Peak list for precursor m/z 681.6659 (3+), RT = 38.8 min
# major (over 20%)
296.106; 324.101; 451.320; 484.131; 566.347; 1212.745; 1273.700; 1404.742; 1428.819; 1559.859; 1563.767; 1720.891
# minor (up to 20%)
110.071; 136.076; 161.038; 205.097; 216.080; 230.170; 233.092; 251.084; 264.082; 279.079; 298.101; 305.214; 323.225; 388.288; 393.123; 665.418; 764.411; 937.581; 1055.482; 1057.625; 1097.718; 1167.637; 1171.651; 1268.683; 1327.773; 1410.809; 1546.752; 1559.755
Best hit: C(cam)YC(cam)MTDDK(tmtpro)VDK(tmtpro) [confident]
Elemental formula: C73[13C]14H141N17[15N]4O28S3
Precursor mass error: -0.5 ppm
Share of listed intensity explained: 63%
Bond coverage: 9 of 10
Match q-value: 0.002
Protein: Ankyrin 1 (Ank1, A0A8I5ZJ94)
Protein's organism: Rattus norvegicus
Residues whose order the peaks leave open: C1-Y2
Peak annotations:
mz,ion
136.076,imm Y
296.106,a2+
305.214,tag ion
324.101,b2+
393.123,C(cam)MT internal
451.320,y1+
484.131,b3+
566.347,y2+
665.418,y3+
764.411,TDDK(tmtpro) internal
1097.718,y4+
1212.745,y5+
1327.773,y6+
1410.809,y7-H2O+
1428.819,y7+
1559.859,y8+

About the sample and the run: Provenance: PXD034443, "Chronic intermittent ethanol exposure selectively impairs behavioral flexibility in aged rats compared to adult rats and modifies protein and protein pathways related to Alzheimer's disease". The sample originates from Rattus norvegicus. The protein sample was treated with trypsin for digestion. Source instrument: Q Exactive HF.